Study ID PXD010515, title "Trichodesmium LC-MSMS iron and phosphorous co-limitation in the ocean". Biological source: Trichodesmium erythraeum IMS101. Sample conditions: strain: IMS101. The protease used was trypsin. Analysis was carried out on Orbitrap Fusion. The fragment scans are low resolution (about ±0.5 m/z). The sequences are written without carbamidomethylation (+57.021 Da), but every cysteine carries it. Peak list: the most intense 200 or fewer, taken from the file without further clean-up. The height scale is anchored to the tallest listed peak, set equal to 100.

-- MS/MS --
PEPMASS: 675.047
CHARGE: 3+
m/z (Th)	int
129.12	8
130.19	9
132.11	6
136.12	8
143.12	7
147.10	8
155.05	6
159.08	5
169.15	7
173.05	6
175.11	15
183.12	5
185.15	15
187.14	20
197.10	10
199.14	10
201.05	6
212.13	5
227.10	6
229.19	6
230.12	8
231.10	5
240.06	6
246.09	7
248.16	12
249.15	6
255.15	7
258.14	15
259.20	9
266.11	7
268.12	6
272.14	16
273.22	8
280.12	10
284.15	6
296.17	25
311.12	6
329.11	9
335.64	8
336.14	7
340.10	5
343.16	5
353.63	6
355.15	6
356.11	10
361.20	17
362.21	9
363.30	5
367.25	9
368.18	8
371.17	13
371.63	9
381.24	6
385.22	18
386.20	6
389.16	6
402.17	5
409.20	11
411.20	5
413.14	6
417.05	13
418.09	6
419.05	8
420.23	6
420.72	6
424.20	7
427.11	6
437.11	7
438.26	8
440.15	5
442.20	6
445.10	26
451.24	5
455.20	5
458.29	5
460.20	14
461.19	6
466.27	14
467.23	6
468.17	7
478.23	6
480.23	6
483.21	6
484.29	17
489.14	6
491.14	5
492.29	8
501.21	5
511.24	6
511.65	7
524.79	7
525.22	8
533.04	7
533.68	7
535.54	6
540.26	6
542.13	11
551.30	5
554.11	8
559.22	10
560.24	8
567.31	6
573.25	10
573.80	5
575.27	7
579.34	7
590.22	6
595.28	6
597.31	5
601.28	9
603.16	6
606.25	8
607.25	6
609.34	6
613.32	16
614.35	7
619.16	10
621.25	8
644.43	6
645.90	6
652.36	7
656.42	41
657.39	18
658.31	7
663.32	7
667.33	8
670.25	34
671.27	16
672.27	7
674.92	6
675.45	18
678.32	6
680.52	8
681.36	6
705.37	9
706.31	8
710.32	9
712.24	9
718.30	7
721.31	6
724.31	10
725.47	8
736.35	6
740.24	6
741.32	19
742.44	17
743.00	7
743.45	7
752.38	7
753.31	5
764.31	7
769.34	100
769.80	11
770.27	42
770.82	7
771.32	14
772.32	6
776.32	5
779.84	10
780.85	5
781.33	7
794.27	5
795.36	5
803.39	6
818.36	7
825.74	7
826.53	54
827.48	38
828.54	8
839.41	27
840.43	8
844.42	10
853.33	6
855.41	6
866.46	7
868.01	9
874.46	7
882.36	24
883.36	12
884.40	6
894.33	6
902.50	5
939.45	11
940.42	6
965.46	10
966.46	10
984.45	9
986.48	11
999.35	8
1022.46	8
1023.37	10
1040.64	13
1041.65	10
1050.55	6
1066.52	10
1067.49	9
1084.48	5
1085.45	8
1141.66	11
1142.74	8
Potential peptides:
1) HQM(ox)EQVITTLGLPVVLTK 0.99
Mods: oxidation on M3
Calculated mass: 2022.1183 Da
Protein match: Single-stranded nucleic acid binding R3H (Tery_3015, Q110A4)
Species: Trichodesmium erythraeum
Measured neutral mass: 2022.119 Da
Order taken from the database: H1-Q2, G11-L12
Marked peaks: 147.10 = y1, 230.12 = y2-H2O, 248.16 = y2, 266.11 = b2, 361.20 = y3, 413.14 = b3, 460.20 = y4, 461.19 = y4 13C, 542.13 = b4, 559.22 = y5, 656.42 = y6, 657.39 = y6 13C, 670.25 = b5, 671.27 = b5 13C, 741.32 = a6 or y14^2+, 769.34 = b6, 826.53 = y8, 882.36 = b7, 883.36 = b7 13C, 965.46 = b8-H2O, 1040.64 = y10, 1041.65 = y10 13C, 1066.52 = b9-H2O, 1067.49 = b9-H2O 13C, 1084.48 = b9, 1141.66 = y11, 1142.74 = y11 13C